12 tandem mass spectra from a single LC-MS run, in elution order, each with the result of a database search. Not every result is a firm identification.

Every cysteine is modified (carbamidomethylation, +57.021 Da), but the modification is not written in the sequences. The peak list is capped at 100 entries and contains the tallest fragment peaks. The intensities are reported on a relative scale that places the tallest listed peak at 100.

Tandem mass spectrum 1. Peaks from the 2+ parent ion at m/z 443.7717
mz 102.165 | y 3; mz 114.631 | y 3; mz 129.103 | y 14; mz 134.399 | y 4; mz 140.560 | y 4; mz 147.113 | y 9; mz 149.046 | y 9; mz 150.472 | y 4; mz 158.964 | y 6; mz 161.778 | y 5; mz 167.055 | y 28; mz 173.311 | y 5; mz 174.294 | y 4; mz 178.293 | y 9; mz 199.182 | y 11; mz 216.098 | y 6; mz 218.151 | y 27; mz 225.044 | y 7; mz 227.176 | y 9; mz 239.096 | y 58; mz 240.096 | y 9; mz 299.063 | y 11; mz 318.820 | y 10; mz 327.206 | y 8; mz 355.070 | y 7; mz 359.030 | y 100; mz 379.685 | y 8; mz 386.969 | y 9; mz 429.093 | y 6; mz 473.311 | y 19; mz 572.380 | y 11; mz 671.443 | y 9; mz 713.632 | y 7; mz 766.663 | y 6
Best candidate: NTVVPTKK
P(correct): 0.85
Close rivals: none in contention
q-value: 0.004
Protein match: Endoplasmic reticulum chaperone BiP (HSPA5, P11021)
Marked peaks: 473.311 y4 | 129.103 y1-H2O | 572.380 y5 | 147.113 y1 | 671.443 y6 | 216.098 b2

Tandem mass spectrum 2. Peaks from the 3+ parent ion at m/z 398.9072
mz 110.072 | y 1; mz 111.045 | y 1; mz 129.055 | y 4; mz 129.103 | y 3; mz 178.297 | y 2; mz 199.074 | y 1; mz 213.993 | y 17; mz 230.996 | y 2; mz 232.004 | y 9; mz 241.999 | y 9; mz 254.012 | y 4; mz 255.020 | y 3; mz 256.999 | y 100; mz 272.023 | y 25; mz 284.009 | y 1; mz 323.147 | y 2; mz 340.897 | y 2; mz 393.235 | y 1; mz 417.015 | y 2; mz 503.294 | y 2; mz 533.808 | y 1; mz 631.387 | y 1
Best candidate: KGQHIKQLSR
P(correct): 0.90
Close rivals: none in contention
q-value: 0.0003
Protein match: Insulin-like growth factor 2 mRNA-binding protein 1 (IGF2BP1, Q9NZI8)
Marked peaks: 503.294 y4 | 631.387 y5 | 533.808 y9++ | 393.235 prec-NH3+++ | 110.072 imm H

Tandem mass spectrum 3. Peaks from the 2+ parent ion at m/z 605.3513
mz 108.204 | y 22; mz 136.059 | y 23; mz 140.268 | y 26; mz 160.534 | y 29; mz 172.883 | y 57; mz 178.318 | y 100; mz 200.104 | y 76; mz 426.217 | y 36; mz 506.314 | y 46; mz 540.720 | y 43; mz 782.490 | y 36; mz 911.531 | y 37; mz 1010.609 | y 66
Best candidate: AQVEAVHKVTK
P(correct): 0.90
Close rivals: none in contention
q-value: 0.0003
Protein match: Band 4.1-like protein 5 (EPB41L5, Q9HCM4)
Marked peaks: 200.104 b2 | 1010.609 y9 | 911.531 y8 | 782.490 y7

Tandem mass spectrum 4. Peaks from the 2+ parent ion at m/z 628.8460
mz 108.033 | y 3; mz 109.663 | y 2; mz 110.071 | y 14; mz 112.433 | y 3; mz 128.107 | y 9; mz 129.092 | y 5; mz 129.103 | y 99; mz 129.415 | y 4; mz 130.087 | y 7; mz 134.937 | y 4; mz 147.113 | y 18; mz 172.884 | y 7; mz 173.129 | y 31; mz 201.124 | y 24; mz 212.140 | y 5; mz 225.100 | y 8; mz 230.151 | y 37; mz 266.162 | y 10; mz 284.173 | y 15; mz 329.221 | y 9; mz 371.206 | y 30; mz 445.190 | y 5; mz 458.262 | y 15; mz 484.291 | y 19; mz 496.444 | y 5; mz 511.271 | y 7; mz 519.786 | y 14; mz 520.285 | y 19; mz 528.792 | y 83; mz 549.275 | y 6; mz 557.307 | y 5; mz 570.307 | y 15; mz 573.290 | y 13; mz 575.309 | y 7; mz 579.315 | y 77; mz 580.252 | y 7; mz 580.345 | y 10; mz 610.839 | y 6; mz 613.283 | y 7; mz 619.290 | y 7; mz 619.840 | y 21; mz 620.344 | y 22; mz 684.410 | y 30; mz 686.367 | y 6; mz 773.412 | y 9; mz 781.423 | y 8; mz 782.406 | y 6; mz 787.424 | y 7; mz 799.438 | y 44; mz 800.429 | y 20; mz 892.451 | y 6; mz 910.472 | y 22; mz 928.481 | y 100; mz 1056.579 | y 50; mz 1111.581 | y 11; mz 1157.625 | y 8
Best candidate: VTKEDSLLSHK
P(correct): 0.99
Close rivals: none in contention
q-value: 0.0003
Protein match: Band 4.1-like protein 5 (EPB41L5, Q9HCM4)
Marked peaks: 928.481 y8 | 129.103 y1-H2O | 528.792 y9++ | 579.315 y10++ | 1056.579 y9 | 799.438 y7 | 230.151 int TK | 173.129 a2 | 371.206 y3 | 684.410 y6 | 201.124 b2 | 910.472 y8-H2O | 620.344 prec-NH3++ | 619.840 prec-H2O++ | 520.285 y9-NH3++ | 484.291 y4 | 147.113 y1 | 458.262 b4 | 284.173 y2 | 570.307 y10-H2O++ | 110.071 imm H | 519.786 y9-H2O++ | 573.290 b5 | 266.162 y2-H2O | 580.345 y5-NH3 | 773.412 b7 | 329.221 b3 | 225.100 int SH | 781.423 y7-H2O | 1157.625 y10 | 130.087 y1-NH3 | 782.406 y7-NH3 | 212.140 int TK-H2O

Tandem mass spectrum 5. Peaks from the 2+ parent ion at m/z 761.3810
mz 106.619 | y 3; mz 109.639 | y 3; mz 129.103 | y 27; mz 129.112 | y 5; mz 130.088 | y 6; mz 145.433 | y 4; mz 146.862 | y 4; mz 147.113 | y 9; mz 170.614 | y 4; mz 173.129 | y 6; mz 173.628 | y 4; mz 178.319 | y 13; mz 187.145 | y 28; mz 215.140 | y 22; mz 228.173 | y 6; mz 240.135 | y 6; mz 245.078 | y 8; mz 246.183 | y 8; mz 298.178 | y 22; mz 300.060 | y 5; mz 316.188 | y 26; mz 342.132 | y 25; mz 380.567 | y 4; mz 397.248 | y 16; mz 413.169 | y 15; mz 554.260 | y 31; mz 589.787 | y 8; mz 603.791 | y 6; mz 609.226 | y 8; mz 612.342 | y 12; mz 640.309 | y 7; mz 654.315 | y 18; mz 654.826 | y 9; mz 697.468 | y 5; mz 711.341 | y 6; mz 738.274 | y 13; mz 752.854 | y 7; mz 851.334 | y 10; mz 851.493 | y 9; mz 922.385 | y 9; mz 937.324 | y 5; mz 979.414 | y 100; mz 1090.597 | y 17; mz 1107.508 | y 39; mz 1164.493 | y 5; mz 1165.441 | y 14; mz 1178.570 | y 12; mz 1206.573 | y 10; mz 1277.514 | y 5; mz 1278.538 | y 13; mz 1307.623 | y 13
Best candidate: TITVKGAIENCCR
P(correct): 0.99
Close rivals: none in contention
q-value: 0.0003
Protein match: Insulin-like growth factor 2 mRNA-binding protein 1 (IGF2BP1, Q9NZI8)
Marked peaks: 979.414 y8 | 1107.508 y9 | 554.260 y9++ | 187.145 a2 | 316.188 b3 | 298.178 b3-H2O | 215.140 b2 | 654.315 y11++ | 397.248 b4-H2O | 1307.623 y11 | 738.274 y5 | 1206.573 y10 | 922.385 y7 | 609.226 y4 | 228.173 int VK | 603.791 y10++

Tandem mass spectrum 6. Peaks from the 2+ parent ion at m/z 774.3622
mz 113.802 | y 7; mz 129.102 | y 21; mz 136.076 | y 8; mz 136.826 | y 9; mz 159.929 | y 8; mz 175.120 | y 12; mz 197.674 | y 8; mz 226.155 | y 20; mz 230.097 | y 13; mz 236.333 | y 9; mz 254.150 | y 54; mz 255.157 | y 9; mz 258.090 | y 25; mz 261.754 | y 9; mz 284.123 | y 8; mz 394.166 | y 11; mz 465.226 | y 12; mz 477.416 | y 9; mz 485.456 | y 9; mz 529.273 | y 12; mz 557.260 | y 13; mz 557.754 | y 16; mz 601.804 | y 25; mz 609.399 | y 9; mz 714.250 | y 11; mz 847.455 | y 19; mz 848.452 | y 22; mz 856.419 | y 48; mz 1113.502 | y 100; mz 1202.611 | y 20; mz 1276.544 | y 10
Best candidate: ASLYPCPETPQER
P(correct): 0.90
Close rivals: none in contention
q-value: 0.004
Protein match: V-type proton ATPase 116 kDa subunit a 1 (ATP6V0A1, Q93050)
Marked peaks: 1113.502 y9 | 254.150 b3-H2O | 856.419 y7 | 258.090 int PC | 230.097 int PC-CO | 557.260 y9++ | 529.273 y4 | 175.120 y1 | 1276.544 y10 | 136.076 imm Y

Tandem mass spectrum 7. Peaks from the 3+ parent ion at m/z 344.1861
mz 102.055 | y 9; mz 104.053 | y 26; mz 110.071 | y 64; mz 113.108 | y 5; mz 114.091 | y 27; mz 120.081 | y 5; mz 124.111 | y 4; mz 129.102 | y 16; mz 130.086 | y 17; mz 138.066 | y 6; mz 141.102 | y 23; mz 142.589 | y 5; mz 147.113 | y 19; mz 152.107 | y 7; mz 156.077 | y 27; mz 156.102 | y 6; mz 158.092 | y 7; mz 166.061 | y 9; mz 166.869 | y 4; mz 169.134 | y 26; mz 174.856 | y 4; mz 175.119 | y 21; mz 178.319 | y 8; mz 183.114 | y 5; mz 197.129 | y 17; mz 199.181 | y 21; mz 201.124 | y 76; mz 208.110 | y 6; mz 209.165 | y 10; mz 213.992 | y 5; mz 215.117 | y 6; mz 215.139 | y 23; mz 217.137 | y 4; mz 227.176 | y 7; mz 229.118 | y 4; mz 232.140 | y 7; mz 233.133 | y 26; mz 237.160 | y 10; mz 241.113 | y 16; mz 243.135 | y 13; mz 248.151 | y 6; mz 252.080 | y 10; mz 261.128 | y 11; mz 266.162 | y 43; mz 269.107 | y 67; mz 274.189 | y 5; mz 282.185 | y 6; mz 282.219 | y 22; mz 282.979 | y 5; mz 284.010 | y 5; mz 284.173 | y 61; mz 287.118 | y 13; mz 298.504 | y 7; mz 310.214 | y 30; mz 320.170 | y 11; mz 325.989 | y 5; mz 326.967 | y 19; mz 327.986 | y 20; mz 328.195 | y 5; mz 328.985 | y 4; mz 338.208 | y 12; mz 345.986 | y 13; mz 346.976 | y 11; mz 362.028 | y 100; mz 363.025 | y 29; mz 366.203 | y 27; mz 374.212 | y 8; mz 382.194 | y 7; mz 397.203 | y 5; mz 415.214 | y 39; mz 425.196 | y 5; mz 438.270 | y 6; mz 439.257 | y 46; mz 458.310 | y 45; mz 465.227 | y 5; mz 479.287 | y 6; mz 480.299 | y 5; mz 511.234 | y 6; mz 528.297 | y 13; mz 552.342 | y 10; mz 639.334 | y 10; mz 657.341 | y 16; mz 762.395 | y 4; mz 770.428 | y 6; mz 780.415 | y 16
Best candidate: M[Oxidation]ILEIMHK
P(correct): 0.99
Close rivals: none in contention
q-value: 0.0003
Protein match: Insulin-like growth factor 2 mRNA-binding protein 1 (IGF2BP1, Q9NZI8)
Marked peaks: 110.071 imm H | 284.173 y2 | 439.257 b4-CH4SO | 266.162 y2-H2O | 415.214 y3 | 310.214 b3-CH4SO | 233.133 a2 | 104.053 imm M | 147.113 y1 | 130.086 y1-NH3 | 197.129 b2-CH4SO | 129.102 y1-H2O | 657.341 y5 | 528.297 y4 | 320.170 y5-H2O++ | 261.128 b2 | 639.334 y5-H2O | 552.342 b5-CH4SO | 102.055 imm E | 374.212 b3 | 382.194 int IMH | 770.428 y6 | 511.234 int EIMH | 208.110 y3++ | 142.589 y2++ | 397.203 y3-H2O

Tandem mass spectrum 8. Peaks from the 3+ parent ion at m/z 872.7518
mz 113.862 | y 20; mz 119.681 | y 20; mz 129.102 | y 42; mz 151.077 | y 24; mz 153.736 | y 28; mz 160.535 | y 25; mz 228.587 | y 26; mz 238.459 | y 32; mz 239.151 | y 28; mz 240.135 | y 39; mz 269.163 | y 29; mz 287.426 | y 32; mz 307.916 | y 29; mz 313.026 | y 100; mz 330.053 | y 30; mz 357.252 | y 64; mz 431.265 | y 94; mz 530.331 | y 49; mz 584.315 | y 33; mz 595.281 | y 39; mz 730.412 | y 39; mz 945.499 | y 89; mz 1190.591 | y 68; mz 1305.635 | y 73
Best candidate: [Gln->pyro-Glu]-QKPM[Oxidation]NVGLSETQNGGMSQEAVGNIK
P(correct): 0.85
Close rivals: none in contention
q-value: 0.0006
Protein match: ATP-dependent RNA helicase DDX18 (DDX18, Q9NVP1)
Marked peaks: 431.265 y4 | 945.499 y9 | 1190.591 y12 | 530.331 y5 | 129.102 y1-H2O | 730.412 y7 | 240.135 b2

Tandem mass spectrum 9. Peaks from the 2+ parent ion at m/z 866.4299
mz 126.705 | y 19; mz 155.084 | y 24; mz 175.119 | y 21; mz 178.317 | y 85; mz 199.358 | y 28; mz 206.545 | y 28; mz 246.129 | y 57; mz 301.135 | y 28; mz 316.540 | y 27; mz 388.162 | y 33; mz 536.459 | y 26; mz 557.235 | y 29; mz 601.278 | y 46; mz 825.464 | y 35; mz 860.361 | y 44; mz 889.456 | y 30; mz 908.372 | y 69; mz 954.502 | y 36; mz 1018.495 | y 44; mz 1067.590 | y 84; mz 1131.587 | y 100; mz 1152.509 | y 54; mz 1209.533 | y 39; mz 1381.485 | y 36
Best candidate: CLNNVIESPGLNVM[Oxidation]R
P(correct): 0.90
Close rivals: none in contention
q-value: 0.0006
Protein match: Band 4.1-like protein 5 (EPB41L5, Q9HCM4)
Marked peaks: 1131.587 y10 | 1067.590 y10-CH4SO | 246.129 a2 | 601.278 b5 | 1018.495 y9 | 954.502 y9-CH4SO | 825.464 y8-CH4SO | 388.162 b3 | 889.456 y8 | 175.119 y1

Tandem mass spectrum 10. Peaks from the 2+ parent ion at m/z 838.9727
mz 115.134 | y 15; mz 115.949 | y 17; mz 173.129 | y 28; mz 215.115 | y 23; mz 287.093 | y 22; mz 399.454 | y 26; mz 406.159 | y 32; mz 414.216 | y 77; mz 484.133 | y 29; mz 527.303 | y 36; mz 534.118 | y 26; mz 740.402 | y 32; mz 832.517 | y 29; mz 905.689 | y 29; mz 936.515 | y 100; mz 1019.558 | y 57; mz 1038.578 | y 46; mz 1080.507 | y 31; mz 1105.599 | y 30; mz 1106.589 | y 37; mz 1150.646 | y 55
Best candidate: LYHILTPVPPEELR
P(correct): 0.90
Close rivals: none in contention
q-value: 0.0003
Protein match: Polynucleotide 5'-hydroxyl-kinase NOL9 (NOL9, Q5SY16)
Marked peaks: 936.515 y8 | 414.216 b3 | 1019.558 y9-H2O | 1150.646 y10 | 527.303 b4 | 740.402 y6

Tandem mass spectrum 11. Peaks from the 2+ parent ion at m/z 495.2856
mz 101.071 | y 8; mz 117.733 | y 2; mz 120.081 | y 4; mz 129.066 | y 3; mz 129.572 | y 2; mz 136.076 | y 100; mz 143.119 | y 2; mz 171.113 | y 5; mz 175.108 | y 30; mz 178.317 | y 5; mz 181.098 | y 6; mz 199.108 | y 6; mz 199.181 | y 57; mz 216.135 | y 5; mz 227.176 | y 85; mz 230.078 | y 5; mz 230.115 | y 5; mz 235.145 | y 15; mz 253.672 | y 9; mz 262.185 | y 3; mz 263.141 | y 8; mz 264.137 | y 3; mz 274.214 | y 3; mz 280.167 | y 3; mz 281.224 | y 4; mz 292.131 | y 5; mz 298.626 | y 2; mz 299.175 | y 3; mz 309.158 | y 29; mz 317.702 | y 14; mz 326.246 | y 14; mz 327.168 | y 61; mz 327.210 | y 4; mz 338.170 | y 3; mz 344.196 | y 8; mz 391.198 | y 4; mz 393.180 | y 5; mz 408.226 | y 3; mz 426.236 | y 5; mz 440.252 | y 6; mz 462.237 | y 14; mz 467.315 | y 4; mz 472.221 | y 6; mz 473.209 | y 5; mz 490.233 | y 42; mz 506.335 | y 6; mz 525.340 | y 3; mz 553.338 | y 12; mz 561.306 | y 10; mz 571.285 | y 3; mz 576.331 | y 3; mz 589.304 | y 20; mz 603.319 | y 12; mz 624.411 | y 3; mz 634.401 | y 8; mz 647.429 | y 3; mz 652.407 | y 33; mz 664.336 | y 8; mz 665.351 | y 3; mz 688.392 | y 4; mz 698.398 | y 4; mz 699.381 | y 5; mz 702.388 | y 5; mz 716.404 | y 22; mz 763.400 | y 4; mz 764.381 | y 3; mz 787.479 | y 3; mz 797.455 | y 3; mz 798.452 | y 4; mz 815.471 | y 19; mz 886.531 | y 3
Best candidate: no reliable match

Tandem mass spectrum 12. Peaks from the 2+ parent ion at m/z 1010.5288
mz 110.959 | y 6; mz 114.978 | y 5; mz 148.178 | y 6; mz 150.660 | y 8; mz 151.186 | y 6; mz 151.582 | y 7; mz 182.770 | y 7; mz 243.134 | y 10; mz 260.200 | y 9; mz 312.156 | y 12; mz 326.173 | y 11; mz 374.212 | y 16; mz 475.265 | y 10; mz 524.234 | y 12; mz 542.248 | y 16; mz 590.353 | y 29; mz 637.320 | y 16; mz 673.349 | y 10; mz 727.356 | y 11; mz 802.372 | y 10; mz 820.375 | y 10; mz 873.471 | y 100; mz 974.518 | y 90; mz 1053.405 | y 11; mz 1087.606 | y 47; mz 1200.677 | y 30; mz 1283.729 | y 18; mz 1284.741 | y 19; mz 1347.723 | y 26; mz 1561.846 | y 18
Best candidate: ESLETLM[Oxidation]LITPADSGSVLK
P(correct): 0.90
Close rivals: none in contention
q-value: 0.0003
Protein match: Band 4.1-like protein 5 (EPB41L5, Q9HCM4)
Marked peaks: 873.471 y9 | 974.518 y10 | 1087.606 y11 | 1200.677 y12 | 590.353 y6 | 1347.723 y13 | 1284.741 y13-CH4SO isotope | 1283.729 y13-CH4SO | 1561.846 y15 | 374.212 int LM[Oxidation]L | 542.248 b5-H2O | 312.156 b3-H2O | 673.349 b6 | 243.134 int LE | 802.372 b7-H2O | 820.375 b7 | 260.200 y2

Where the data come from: Origin (species): Homo sapiens. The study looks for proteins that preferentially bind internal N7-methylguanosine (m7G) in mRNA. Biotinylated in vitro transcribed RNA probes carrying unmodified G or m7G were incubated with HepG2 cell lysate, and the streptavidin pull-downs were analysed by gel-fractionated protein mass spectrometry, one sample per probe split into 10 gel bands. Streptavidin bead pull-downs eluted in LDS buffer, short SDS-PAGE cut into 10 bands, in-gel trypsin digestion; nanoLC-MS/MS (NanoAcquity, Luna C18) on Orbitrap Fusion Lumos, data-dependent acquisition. The sample: strain: HepG2; material: cell lysate; extract: biotinylated RNA probe streptavidin pull-down; fraction: gel band 04. enzyme=trypsin. Spectra were acquired on Orbitrap Fusion Lumos.